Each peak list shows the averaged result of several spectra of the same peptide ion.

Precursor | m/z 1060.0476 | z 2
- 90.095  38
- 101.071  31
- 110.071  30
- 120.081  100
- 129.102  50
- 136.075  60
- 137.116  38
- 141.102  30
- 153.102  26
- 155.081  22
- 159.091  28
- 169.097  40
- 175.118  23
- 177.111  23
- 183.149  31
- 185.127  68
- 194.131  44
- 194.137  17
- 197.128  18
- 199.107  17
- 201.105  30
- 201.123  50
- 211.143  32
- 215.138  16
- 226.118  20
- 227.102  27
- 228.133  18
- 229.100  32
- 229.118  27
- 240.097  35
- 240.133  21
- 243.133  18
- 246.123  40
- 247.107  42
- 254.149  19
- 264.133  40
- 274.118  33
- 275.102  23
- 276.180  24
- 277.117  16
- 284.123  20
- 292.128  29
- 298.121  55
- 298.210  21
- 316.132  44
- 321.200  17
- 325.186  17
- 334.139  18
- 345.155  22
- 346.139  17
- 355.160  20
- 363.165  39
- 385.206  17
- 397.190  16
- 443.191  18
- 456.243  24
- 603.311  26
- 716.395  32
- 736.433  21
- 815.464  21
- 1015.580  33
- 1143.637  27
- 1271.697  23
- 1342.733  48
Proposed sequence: QYAPMSVAQQSLVLFAAER[Label:13C(6)15N(4)]
Assignment confidence: 99%
Not ruled out: -
PTMs: a heavy SILAC label on R19
Calculated monoisotopic mass: 2118.0807 Da
Intensity explained: 43%
Bond coverage: 12 of 18
Protein's organism: Escherichia coli
Peak labels:
- 185.13: y1
- 385.21: y3
- 456.24: y4
- 603.31: y5
- 716.40: y6
- 815.46: y7
- 1015.58: y9
- 1143.64: y10
- 1271.70: y11
- 1342.73: y12
- 292.13: b2
- 363.17: b3
- 274.12: b2-H2O
- 275.10: b2-NH3
- 345.16: b3-H2O
- 346.14: b3-NH3
- 443.19: b4-NH3
- 101.07: a1
- 264.13: a2
- 298.12: PMS-H2O internal
- 316.13: PMS internal
- 120.08: imm(F)
- 136.08: imm(Y)

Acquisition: The sample was obtained from Escherichia coli. Fragmentation by HCD.